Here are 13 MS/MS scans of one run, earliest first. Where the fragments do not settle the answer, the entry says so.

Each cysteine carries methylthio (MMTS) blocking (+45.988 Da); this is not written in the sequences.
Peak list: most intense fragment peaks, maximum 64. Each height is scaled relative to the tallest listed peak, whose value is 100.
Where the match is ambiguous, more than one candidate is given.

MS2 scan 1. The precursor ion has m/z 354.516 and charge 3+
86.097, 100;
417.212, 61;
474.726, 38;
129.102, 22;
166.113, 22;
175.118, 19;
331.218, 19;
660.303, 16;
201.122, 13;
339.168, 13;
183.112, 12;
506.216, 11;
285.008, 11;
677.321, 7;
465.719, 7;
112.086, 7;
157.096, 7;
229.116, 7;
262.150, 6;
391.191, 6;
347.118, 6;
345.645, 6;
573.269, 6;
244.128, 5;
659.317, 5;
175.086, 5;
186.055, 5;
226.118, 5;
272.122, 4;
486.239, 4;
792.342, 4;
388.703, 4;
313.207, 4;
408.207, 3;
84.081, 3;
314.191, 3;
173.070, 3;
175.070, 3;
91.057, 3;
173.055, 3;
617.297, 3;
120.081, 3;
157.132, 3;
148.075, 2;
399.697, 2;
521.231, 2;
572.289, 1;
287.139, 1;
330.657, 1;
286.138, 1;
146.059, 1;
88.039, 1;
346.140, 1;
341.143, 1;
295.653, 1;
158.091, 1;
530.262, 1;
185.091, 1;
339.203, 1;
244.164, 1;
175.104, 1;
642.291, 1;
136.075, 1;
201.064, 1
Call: LDGVSSGDRR
Assignment confidence: 0.99
Lower-ranked matches: none in contention
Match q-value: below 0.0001 | Source protein: Protein LDB19 (LDB19, Q12502) | Location: 309-318 | Precursor neutral mass: 1060.526 Da
Labelled peaks: 86.10 -> L/I immonium, 88.04 -> D immonium, 112.09 -> R-NH3 immonium, 129.10 -> internal-GV-CO, 157.10 -> internal-GV, 158.09 -> y1-NH3, 166.11 -> y2++, 173.06 -> internal-DG, 175.07 -> internal-SS, 175.12 -> y1, 201.12 -> a2, 226.12 -> internal-GVS-H2O, 229.12 -> b2, 244.13 -> internal-GVS, 272.12 -> internal-DGV, 286.14 -> b3, 287.14 -> y5-NH3++, 295.65 -> y5++, 313.21 -> y2-H2O, 314.19 -> y2-NH3, 330.66 -> y6-NH3++, 331.22 -> y2, 339.17 -> y6++, 347.12 -> internal-SSGD, 388.70 -> y7++, 408.21 -> y8-H2O++, 417.21 -> y8++, 465.72 -> y9-H2O++, 474.73 -> y9++, 486.24 -> y4-NH3, 572.29 -> y5-H2O, 573.27 -> y5-NH3, 659.32 -> y6-H2O, 660.30 -> y6-NH3

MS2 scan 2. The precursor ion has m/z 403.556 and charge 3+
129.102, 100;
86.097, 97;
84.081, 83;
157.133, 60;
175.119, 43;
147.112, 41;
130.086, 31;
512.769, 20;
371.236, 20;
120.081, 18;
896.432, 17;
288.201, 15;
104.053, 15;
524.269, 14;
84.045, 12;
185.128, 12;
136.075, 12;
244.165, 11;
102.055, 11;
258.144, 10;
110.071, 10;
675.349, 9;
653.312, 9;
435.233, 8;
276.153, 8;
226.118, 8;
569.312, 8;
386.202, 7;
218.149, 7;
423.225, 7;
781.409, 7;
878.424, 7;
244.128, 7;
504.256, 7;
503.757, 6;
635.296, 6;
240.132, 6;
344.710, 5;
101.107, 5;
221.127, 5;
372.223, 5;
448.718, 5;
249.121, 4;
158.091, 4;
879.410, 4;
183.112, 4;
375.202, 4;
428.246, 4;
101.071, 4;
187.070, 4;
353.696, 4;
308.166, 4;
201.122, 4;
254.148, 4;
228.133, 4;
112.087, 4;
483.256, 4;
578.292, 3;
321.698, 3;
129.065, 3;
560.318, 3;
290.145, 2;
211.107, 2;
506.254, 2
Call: ALKDKETFEK
Assignment confidence: 0.99
Lower-ranked matches: none in contention
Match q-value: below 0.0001 | Source protein: Probable electron transfer flavoprotein subunit alpha, mitochondrial (AIM45, Q12480) | Location: 233-242 | Precursor neutral mass: 1207.646 Da
Labelled peaks: 84.05 -> E-H2O immonium, 84.08 -> K-NH3 immonium, 86.10 -> L/I immonium, 101.11 -> K immonium, 102.06 -> E immonium, 120.08 -> F immonium, 129.10 -> y1-H2O, 130.09 -> y1-NH3, 147.11 -> y1, 157.13 -> a2, 185.13 -> b2, 221.13 -> internal-TF-CO, 244.13 -> internal-KD, 249.12 -> internal-TF, 258.14 -> y2-H2O, 276.15 -> y2, 372.22 -> internal-KDK, 423.23 -> y3, 428.25 -> b4, 448.72 -> y7++, 503.76 -> y8-H2O++, 504.26 -> y8-NH3++, 506.25 -> y4-H2O, 512.77 -> y8++, 524.27 -> y4, 569.31 -> y9++, 635.30 -> y5-H2O, 653.31 -> y5, 781.41 -> y6, 878.42 -> y7-H2O, 879.41 -> y7-NH3, 896.43 -> y7

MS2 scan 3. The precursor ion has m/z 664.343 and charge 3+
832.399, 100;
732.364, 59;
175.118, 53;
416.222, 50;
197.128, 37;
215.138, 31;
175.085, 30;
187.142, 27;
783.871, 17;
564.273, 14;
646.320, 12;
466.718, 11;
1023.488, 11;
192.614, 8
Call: LTIPPTAHHYQPASSSQR
Assignment confidence: 0.90
Lower-ranked matches: none in contention
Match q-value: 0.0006 | Source protein: Protein LDB19 (LDB19, Q12502) | Location: 750-767 | Precursor neutral mass: 1990.007 Da
Labelled peaks: 175.12 -> y1, 187.14 -> a2, 197.13 -> b2-H2O, 215.14 -> b2, 564.27 -> y5, 732.36 -> y7, 783.87 -> y14++, 832.40 -> y15++, 1023.49 -> y9

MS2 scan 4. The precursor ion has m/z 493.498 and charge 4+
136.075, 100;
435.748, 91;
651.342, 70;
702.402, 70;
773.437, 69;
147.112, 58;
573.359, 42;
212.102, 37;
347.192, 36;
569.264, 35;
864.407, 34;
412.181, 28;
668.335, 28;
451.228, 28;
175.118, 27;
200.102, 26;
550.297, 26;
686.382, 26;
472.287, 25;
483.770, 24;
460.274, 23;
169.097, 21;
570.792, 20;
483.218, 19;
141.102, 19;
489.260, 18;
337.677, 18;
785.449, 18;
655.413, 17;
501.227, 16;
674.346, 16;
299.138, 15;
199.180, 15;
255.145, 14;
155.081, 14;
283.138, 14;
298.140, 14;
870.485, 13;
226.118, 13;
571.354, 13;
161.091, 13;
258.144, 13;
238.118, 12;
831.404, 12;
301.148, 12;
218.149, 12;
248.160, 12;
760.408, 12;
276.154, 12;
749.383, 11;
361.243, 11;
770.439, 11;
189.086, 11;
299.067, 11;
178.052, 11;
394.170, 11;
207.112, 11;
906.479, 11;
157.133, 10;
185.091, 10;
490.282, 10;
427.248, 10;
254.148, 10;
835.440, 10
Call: NKGGPDVYYAASHVEHVK
Assignment confidence: 0.90
Lower-ranked matches: none in contention
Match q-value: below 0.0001 | Source protein: ADP-ribosylation factor guanine nucleotide-exchange factor SEC7 (SEC7, P11075) | Location: 1069-1086 | Precursor neutral mass: 1969.963 Da
Labelled peaks: 136.08 -> Y immonium, 147.11 -> y1, 212.10 -> internal-GGP, 226.12 -> b2-NH3, 283.14 -> b3-NH3, 489.26 -> y9++, 569.26 -> b6, 570.79 -> y10++, 668.34 -> b7, 831.40 -> b8, 835.44 -> y7, 906.48 -> y8

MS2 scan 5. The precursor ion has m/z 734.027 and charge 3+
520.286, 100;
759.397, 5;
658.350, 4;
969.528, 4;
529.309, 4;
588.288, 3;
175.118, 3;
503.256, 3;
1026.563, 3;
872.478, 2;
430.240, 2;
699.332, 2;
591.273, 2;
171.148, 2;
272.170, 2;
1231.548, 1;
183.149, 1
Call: EHLHAPEEGSSGPLTEVGTPR
Assignment confidence: 0.99
Lower-ranked matches: none in contention
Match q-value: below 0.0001 | Source protein: DNA replication licensing factor MCM3 (MCM3, P24279) | Location: 850-870 | Precursor neutral mass: 2199.059 Da
Labelled peaks: 175.12 -> y1, 272.17 -> y2, 430.24 -> y4, 529.31 -> y5, 588.29 -> b5, 658.35 -> y6, 759.40 -> y7, 872.48 -> y8, 969.53 -> y9, 1026.56 -> y10, 1231.55 -> b12

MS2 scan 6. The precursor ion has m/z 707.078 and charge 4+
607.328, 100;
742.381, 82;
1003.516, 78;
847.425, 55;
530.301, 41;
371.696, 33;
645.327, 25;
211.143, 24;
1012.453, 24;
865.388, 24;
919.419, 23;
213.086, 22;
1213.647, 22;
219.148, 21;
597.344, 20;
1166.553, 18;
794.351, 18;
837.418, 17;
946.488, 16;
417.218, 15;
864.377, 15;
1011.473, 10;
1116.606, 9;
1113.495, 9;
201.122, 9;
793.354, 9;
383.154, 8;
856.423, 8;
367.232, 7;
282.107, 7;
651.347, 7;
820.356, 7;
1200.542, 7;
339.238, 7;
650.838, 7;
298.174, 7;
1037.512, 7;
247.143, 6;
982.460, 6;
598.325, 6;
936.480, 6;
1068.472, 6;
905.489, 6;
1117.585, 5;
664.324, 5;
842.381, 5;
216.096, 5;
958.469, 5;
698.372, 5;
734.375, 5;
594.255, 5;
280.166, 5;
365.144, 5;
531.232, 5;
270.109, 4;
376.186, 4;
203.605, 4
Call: DGNEKEFVKEDIYDGETNPDLQNR
Assignment confidence: 0.90
Lower-ranked matches: none in contention
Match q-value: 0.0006 | Source protein: Altered inheritance of mitochondria protein 9, mitochondrial (AIM9, P40053) | Location: 282-305 | Precursor neutral mass: 2824.283 Da
Labelled peaks: 371.70 -> y6++, 376.19 -> internal-EFV, 417.22 -> y3, 530.30 -> y4, 645.33 -> y5, 742.38 -> y6, 820.36 -> b7, 856.42 -> y7, 919.42 -> b8

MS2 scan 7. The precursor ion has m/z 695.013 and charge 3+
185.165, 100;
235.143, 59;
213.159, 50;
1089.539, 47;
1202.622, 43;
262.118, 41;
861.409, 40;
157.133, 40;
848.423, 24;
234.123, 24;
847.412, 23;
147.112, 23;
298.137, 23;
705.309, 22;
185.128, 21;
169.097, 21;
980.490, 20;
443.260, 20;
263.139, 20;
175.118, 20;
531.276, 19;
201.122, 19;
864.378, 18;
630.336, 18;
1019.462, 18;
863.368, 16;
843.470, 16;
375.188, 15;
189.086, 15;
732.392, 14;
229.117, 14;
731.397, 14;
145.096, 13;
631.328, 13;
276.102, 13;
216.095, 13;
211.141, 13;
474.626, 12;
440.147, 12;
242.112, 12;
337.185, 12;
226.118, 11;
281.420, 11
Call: IVEYM[+15.9949]QTLELDDENKVK
Assignment confidence: 0.90
Lower-ranked matches: none in contention
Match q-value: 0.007 | Source protein: Glutamate 5-kinase (PRO1, P32264) | Location: 253-269 | Precursor neutral mass: 2082.017 Da
Labelled peaks: 147.11 -> y1, 185.17 -> a2, 213.16 -> b2, 440.15 -> internal-EYM[+15.9949], 732.39 -> y6, 847.41 -> y7, 848.42 -> y7 isotope, 864.38 -> b7-NH3, 1089.54 -> y9, 1202.62 -> y10

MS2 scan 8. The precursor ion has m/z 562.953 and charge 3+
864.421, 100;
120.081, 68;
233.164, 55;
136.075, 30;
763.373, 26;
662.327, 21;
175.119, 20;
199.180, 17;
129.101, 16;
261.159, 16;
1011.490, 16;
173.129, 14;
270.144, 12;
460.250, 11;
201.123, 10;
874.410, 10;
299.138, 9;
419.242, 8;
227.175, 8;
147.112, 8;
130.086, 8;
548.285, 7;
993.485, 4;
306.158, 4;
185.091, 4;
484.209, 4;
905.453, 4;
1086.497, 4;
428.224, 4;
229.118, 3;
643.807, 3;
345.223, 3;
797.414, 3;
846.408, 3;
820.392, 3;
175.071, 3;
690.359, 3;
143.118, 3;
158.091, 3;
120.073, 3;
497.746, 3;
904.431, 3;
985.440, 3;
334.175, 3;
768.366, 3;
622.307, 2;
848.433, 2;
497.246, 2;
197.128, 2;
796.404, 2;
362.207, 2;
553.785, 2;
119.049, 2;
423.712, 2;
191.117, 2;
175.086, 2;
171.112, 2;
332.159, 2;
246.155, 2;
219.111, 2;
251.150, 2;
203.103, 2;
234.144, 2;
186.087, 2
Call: SSLISLTSEFGHGHSK
Assignment confidence: 0.99
Lower-ranked matches: none in contention
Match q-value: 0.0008 | Source protein: Uncharacterized protein YBR071W (YBR071W, P38243) | Location: 28-43 | Precursor neutral mass: 1685.837 Da
Labelled peaks: 120.08 -> F immonium, 129.10 -> y1-H2O, 130.09 -> y1-NH3, 147.11 -> y1, 175.07 -> b2, 234.14 -> y2, 270.14 -> b3-H2O, 428.22 -> y4, 622.31 -> y6, 643.81 -> y12++, 985.44 -> y9, 1086.50 -> y10

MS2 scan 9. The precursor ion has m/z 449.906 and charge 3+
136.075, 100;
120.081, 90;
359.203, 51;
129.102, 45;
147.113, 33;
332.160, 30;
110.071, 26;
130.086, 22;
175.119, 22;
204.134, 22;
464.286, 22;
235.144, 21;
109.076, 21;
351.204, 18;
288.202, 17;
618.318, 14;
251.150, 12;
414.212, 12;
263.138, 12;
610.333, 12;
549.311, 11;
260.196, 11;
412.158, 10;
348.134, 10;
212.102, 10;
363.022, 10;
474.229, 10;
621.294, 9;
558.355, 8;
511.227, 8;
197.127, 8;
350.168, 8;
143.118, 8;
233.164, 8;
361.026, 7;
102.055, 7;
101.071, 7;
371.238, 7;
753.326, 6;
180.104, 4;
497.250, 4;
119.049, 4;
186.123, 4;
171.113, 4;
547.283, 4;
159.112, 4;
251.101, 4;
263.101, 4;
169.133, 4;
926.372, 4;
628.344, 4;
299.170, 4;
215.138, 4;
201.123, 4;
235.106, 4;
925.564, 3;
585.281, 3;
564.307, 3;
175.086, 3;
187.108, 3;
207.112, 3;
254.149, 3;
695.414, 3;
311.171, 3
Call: LHYITVFDPSR
Assignment confidence: 0.99
Lower-ranked matches: none in contention
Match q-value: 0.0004 | Source protein: Vacuolar fusion protein CCZ1 (CCZ1, P38273) | Location: 3-13 | Precursor neutral mass: 1346.696 Da
Labelled peaks: 110.07 -> H immonium, 120.08 -> F immonium, 136.08 -> Y immonium, 175.12 -> y1, 180.10 -> y3++, 197.13 -> internal-IT-H2O, 201.12 -> internal-TV, 215.14 -> internal-IT, 235.11 -> internal-FD-CO, 251.15 -> b2, 263.10 -> internal-FD, 359.20 -> y3, 414.21 -> b3, 474.23 -> y4, 610.33 -> b5-H2O, 621.29 -> y5, 628.34 -> b5

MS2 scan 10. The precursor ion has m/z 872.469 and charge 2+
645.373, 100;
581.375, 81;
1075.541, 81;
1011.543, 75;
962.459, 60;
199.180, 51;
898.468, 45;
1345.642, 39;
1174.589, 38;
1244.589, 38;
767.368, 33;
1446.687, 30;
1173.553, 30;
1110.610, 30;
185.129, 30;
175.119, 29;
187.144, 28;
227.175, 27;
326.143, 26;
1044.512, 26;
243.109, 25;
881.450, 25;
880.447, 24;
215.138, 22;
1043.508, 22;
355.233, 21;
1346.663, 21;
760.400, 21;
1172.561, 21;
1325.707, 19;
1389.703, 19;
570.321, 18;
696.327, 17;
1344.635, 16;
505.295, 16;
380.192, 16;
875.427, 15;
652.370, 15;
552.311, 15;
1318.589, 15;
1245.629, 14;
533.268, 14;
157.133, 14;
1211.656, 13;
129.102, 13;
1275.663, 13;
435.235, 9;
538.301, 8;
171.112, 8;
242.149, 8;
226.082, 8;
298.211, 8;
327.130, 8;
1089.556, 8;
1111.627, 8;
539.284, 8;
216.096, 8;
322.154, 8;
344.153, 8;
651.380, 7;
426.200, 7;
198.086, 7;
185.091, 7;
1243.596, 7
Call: LIQNTVLSDDPILM[+15.9949]R
Assignment confidence: 0.99
Lower-ranked matches: none in contention
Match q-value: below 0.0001 | Source protein: General negative regulator of transcription subunit 1 (CDC39, P25655) | Location: 1513-1527 | Precursor neutral mass: 1742.923 Da
Labelled peaks: 175.12 -> y1, 199.18 -> a2, 227.18 -> b2, 322.15 -> y2, 326.14 -> internal-QNT-H2O, 344.15 -> internal-QNT, 355.23 -> b3, 435.24 -> y3, 552.31 -> b5-H2O, 570.32 -> b5, 581.38 -> y5-CH4SO, 645.37 -> y5, 651.38 -> b6-H2O, 652.37 -> b6-NH3, 760.40 -> y6, 875.43 -> y7, 962.46 -> y8, 1011.54 -> y9-CH4SO, 1075.54 -> y9, 1110.61 -> y10-CH4SO, 1211.66 -> y11-CH4SO, 1275.66 -> y11, 1325.71 -> y12-CH4SO, 1389.70 -> y12

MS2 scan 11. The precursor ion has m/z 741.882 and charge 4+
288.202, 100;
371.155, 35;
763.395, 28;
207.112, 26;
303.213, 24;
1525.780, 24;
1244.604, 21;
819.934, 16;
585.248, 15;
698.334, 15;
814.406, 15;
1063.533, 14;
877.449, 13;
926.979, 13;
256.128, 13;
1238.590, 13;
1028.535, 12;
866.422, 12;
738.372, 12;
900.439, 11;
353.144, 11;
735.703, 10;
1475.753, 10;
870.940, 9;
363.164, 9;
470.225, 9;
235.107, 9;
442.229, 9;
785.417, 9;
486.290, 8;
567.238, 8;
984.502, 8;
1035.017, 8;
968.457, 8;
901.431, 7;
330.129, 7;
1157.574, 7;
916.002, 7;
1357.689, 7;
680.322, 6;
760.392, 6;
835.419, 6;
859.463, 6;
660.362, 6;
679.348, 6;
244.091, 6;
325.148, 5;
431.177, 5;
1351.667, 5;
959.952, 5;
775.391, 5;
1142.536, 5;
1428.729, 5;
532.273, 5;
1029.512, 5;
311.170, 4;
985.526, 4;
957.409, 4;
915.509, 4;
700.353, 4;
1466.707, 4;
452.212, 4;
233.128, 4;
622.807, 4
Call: SFQVGNNDSSVILKPLFDDKDINDKR
Assignment confidence: 0.60
Lower-ranked matches: none in contention
Precursor neutral mass: 2963.499 Da
Labelled peaks: 207.11 -> a2, 235.11 -> b2, 303.21 -> y2, 363.16 -> b3, 735.70 -> b20+++, 738.37 -> y12++, 760.39 -> y6, 915.51 -> y15++, 1475.75 -> y12

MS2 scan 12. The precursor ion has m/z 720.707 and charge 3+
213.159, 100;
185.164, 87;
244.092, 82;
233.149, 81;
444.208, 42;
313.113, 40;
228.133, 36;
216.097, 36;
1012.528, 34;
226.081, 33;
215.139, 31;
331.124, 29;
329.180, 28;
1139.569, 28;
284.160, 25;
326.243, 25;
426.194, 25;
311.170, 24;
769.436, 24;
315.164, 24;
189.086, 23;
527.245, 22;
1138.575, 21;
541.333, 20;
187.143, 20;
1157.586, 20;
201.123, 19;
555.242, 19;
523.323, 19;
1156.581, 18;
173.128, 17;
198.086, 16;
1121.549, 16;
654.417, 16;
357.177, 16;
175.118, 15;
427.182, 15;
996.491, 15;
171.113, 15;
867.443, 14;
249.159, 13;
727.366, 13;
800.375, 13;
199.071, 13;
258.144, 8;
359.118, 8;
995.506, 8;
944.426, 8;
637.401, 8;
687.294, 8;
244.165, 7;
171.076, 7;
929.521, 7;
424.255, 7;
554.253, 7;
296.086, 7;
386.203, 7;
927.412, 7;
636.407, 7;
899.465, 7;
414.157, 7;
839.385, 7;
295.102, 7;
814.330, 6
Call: VLINTLDNESGLQSINESTL
Assignment confidence: 0.90
Lower-ranked matches: none in contention
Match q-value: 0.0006 | Source protein: Arrestin-related trafficking adapter 3 (ALY2, P47029) | Location: 1027-1046 | Precursor neutral mass: 2159.099 Da
Labelled peaks: 185.16 -> a2, 213.16 -> b2, 215.14 -> y2-H2O, 233.15 -> y2, 258.14 -> internal-SGL, 311.17 -> internal-INT-H2O, 313.11 -> internal-NES-H2O, 315.16 -> internal-SIN, 326.24 -> b3, 329.18 -> internal-INT, 331.12 -> internal-NES, 357.18 -> internal-INE, 359.12 -> internal-DNE, 386.20 -> internal-SGLQ, 444.21 -> internal-NTLD, 523.32 -> b5-H2O, 541.33 -> b5, 636.41 -> b6-H2O, 654.42 -> b6, 769.44 -> b7, 995.51 -> b9-NH3, 1012.53 -> b9, 1138.58 -> b11-H2O, 1139.57 -> b11-H2O isotope, 1156.58 -> b11, 1157.59 -> b11 isotope

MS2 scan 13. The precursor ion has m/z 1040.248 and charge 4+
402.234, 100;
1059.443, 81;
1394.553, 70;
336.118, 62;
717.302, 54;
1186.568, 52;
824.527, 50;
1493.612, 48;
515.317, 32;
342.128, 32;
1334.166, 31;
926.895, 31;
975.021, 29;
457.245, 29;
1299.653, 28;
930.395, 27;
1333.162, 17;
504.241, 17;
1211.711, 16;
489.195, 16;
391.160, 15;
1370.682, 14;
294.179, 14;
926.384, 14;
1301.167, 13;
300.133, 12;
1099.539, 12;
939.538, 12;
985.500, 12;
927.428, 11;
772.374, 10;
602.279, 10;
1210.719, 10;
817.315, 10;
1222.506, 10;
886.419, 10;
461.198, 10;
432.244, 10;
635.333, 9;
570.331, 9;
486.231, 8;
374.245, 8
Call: KADEEEDLEYGDVPDEFLDPLM[+15.9949]YTIM[+15.9949]KDPVILPASK
Assignment confidence: 0.90
Lower-ranked matches: none in contention
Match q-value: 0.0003 | Source protein: E4 ubiquitin-protein ligase UFD2 (UFD2, P54860) | Location: 869-904 | Precursor neutral mass: 4156.963 Da
Labelled peaks: 336.12 -> internal-YGD, 342.13 -> internal-PDE, 391.16 -> internal-M[+15.9949]KD, 402.23 -> y4, 489.20 -> internal-PDEF, 515.32 -> y5, 602.28 -> internal-PDEFL, 717.30 -> internal-PDEFLD, 817.32 -> b7, 824.53 -> y8, 930.40 -> b8, 939.54 -> y9, 975.02 -> y17++, 1059.44 -> b9, 1222.51 -> b10, 1301.17 -> y23-CH4SO++, 1333.16 -> y23++, 1394.55 -> b12, 1493.61 -> b13

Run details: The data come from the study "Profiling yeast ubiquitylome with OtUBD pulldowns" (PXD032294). The specimen is from Saccharomyces cerevisiae. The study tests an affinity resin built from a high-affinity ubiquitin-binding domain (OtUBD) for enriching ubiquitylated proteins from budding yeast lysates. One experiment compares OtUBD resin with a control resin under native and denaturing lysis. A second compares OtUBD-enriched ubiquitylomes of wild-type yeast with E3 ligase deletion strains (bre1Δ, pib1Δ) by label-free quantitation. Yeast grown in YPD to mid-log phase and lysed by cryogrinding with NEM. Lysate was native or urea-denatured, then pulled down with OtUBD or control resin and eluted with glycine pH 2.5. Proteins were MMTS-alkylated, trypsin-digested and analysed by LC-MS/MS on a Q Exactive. Sample details: material: whole cell lysate, affinity pulldown eluate; medium: YPD; time: mid-exponential phase. Protein cleavage by trypsin. Acquisition was done on Q Exactive.